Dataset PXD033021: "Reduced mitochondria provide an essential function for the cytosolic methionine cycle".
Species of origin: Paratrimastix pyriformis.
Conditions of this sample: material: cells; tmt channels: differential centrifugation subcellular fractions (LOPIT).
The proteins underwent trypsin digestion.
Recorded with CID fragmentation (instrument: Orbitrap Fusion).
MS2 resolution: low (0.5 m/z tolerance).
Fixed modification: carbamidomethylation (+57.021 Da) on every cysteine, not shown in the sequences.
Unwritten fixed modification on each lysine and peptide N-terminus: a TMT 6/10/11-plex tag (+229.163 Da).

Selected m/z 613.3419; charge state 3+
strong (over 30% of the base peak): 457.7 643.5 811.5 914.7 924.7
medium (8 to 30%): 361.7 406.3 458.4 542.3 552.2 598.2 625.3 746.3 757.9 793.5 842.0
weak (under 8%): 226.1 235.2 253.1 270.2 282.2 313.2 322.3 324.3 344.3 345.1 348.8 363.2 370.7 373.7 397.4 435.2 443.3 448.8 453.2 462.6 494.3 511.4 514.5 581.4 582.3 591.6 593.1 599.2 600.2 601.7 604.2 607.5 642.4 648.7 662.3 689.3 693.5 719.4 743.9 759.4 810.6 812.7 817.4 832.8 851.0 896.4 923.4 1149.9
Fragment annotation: 253.1 -> y2+; 324.3 -> y3+; 453.2 -> y4+; 552.2 -> y5+; 345.1 -> y6++; 746.3 -> y7+; 373.7 -> y7++; 817.4 -> y8+; 457.7 -> y9++; 598.2 -> y12++; 443.3 -> b2+; 542.3 -> b3+; 643.5 -> b4+; 811.5 -> b6+; 406.3 -> b6++; 924.7 -> b7+; 511.4 -> b8++; 693.5 -> b12++; 757.9 -> b13++; 842.0 -> b15++; 235.2 -> y2-H2O+; 435.2 -> y4-H2O+; 896.4 -> y9-H2O+; 448.8 -> y9-H2O++; 625.3 -> b4-H2O+; 793.5 -> b6-H2O+ or b14++
Sequence: NVVTPAIPAGHVEAPH
Reliability: 99%
Modified residues: only the fixed ones
Monoisotopic mass: 1837.0049 Da
Mass error: -0.6 ppm
Intensity explained: 64%
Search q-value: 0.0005
Source protein: YgeY family selenium metabolism-linked hydrolase (PAPYR_7431, A0ABQ8UGZ3)
Location: 409-424
Organism: Paratrimastix pyriformis
Precursor neutral mass: 1837.004 Da